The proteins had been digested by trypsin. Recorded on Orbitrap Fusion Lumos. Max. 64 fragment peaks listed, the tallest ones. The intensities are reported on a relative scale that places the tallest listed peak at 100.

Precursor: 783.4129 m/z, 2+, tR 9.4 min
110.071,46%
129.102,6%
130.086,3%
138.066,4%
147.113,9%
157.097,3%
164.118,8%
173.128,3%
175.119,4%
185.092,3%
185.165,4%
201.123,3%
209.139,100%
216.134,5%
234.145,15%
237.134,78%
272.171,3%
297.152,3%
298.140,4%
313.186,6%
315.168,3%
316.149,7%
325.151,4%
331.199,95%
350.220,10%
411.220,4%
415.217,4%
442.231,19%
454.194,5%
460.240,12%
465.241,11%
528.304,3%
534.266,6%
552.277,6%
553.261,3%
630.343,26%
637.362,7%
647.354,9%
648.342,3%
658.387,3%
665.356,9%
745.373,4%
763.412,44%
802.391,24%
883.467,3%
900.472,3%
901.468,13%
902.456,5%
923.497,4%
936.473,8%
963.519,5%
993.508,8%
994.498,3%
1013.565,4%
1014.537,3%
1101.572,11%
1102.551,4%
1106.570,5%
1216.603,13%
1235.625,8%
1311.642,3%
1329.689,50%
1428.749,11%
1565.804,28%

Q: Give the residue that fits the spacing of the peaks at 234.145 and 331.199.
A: With a residue mass of 97.053, proline (P) matches the gap of 97.054.

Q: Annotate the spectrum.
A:
147.113: y1+
234.145: y2+
331.199: y3+
460.240: y4+
630.343: y6+
745.373: y7+
802.391: y8+
901.468: y9+
1014.537: y10+
1101.572: y11+
1216.603: y12+
1329.689: y13+
1428.749: y14+
237.134: b2+
350.220: b3+
465.241: b4+
552.277: b5+
665.356: b6+
936.473: b9+
993.508: b10+
1106.570: b11+
1235.625: b12+
129.102: y1-H2O+
130.086: y1-NH3+
216.134: y2-H2O+
313.186: y3-H2O+
442.231: y4-H2O+
883.467: y9-H2O+
534.266: b5-H2O+
647.354: b6-H2O+
209.139: a2+
637.362: a6+
1565.804: precursor+
157.097: int(VG)
173.128: int(SI-CO)
185.092: int(PS)
201.123: int(SI)
298.140: int(IDS-H2O)
316.149: int(IDS)
415.217: int(VIDS)
110.071: imm H

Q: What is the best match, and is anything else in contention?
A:
1. HVIDSIVGDGIEPSK 99%

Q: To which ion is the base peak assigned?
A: The ion observed at m/z 209.139 is a2+. It represents the first 2 residues (HV), charge 1+, minus CO.